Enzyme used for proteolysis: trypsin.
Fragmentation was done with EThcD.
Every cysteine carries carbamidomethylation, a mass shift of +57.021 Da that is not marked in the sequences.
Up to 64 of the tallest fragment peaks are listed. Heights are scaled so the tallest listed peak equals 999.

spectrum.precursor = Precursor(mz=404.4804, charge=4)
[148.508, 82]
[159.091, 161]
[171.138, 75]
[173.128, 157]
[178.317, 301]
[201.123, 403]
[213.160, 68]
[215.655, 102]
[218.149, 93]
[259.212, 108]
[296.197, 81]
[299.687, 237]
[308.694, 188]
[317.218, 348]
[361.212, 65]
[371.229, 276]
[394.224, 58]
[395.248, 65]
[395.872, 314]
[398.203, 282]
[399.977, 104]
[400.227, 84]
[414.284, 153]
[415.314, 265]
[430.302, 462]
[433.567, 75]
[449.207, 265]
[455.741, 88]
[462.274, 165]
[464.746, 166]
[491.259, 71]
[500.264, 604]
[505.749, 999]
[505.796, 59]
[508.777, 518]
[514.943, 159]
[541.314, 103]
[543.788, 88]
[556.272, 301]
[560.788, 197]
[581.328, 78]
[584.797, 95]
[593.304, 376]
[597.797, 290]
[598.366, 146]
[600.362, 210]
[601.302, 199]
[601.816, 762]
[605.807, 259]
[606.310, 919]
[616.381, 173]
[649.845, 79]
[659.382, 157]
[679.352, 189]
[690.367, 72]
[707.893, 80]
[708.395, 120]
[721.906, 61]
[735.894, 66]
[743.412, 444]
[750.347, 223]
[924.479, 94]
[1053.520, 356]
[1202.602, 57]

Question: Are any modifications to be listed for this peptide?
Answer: Modifications to report: none.

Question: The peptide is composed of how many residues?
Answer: Peptide length = 15 residues.

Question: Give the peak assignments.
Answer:
ion	m/z
y2	218.149
y3	317.218
y4	430.302
y4^2	215.655
y5	616.381
y5^2	308.694
z4	414.284
z5	600.362
z11^2	543.788
z12^2	601.302
z13^2	679.352
z14^2	735.894
b9^2	464.746
b10^2	500.264
b11^2	593.304
b11^3	395.872
b12^2	649.845
b12^3	433.567
c2	259.212
c3	415.314
c5	659.382
c7^2	394.224
c10^2	508.777
c11^2	601.816
c13^2	707.893
c14^2	743.412
y2-17	201.123
z12+1	1202.602
b9-18^2	455.741
b10-18^2	491.259
p-18^4	399.977
p-17^4	400.227
LV internal	213.160
imm W	159.091
c13^2 isotope	708.395

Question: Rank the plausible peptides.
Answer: KLRDEAGGTAWLVAK
Confidence in the match: confident, 99%

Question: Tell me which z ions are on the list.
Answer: z4, z5, z11, z12, z13 and z14.